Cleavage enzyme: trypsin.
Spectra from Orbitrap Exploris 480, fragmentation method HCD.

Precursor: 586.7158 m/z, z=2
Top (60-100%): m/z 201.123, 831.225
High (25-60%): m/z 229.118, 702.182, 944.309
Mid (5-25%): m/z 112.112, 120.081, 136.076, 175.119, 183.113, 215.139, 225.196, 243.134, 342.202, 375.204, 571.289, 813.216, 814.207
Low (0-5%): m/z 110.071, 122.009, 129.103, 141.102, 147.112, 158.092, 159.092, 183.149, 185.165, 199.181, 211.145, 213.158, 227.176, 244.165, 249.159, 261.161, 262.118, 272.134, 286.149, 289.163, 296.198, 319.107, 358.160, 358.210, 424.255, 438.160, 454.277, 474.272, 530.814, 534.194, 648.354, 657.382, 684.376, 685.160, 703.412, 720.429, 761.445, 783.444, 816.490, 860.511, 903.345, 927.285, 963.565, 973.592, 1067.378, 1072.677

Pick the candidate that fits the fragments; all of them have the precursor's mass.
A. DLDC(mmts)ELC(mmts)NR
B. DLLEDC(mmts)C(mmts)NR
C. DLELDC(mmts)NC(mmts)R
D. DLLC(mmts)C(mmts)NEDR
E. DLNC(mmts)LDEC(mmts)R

DLLEDC(mmts)C(mmts)NR, candidate B. b and y ions matched: 5 for A, 8 for B, 6 for C, 5 for D and 3 for E.

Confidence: secure
Matched peaks:
y(1)-NH3 158.092
y(1) 175.119
LL-CO internal 199.181
a(2) 201.123
LE-CO internal 215.139
LL internal 227.176
b(2) 229.118
LE internal 243.134
y(2)-NH3 272.134
y(2) 289.163
b(3) 342.202
LED internal 358.160
y(3) 438.160
y(5)-NH3 685.160
y(5) 702.182
y(6)-H2O 813.216
y(6) 831.225
y(7)-NH3 927.285
y(7) 944.309